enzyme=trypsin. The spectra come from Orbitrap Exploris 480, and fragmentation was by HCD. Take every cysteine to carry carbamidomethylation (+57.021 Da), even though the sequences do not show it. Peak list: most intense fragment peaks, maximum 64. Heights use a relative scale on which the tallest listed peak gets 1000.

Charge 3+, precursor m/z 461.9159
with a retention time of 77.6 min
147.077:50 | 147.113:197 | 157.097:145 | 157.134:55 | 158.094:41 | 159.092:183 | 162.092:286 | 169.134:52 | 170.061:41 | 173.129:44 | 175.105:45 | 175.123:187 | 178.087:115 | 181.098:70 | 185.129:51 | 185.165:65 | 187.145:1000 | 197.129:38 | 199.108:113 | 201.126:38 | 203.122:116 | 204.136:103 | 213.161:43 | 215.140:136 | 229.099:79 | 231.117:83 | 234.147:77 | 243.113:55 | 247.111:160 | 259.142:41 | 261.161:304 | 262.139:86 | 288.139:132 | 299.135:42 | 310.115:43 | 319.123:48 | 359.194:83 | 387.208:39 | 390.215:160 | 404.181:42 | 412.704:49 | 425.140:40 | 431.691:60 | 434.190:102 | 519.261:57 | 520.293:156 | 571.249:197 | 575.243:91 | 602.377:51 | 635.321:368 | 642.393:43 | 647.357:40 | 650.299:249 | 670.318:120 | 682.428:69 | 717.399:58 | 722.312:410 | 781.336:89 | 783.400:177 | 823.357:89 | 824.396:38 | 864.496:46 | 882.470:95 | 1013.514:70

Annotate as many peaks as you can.
y1 = 147.113; a2 = 187.145; b2-H2O = 197.129; b2 = 215.140; y2 = 262.139; GVM internal = 288.139; HGD internal = 310.115; GVMV internal = 387.208; HGDD internal = 425.140; y4 = 434.190; y5 = 571.249; y6 = 670.318; y7 = 783.400; y8 = 882.470; y9 = 1013.514

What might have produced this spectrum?
1) TIGVMVLVHGDDK (prob. 0.99)

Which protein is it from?
Bifunctional glutamate/proline--tRNA ligase (A0A8R2HP68), residues 1303 to 1315 (shared; other genes: 2).